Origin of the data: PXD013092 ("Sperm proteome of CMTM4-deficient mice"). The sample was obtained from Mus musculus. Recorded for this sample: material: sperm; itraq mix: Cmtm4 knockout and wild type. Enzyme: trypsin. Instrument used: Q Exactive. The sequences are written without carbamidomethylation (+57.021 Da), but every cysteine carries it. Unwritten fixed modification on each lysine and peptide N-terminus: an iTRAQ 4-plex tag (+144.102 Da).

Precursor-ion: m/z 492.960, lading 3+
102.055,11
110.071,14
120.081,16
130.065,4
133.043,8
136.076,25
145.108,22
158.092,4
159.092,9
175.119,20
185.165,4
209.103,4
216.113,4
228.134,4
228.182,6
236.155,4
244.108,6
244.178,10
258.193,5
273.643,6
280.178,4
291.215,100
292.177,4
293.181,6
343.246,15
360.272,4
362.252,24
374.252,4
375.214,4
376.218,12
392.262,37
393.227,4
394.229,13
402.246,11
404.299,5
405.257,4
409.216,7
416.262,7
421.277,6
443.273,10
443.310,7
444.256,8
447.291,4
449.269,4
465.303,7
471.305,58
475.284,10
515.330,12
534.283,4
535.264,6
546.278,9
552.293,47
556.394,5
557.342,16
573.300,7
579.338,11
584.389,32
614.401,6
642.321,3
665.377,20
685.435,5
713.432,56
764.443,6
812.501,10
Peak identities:
E immonium	102.055
C(cam) immonium	133.043
tag ion	145.108
internal VQ	228.134
b1	244.178
y1	291.215
b2	343.246
y2-H2O	374.252
y2	392.262
a3	443.310
b3	471.305
y3-H2O	534.283
y3-NH3	535.264
y3	552.293
a4	556.394
b4	584.389
y4	665.377
a5	685.435
b5	713.432
y5	764.443
b6	812.501
First choice: VVQLEVLCTK [99%]
PTMs: only the fixed ones
Chemical formula: C60[13C]6H117N15[15N]2O18S
Bonds covered: 9 of 9
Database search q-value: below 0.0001
Protein's organism: Mus musculus
Residues whose order the peaks leave open: none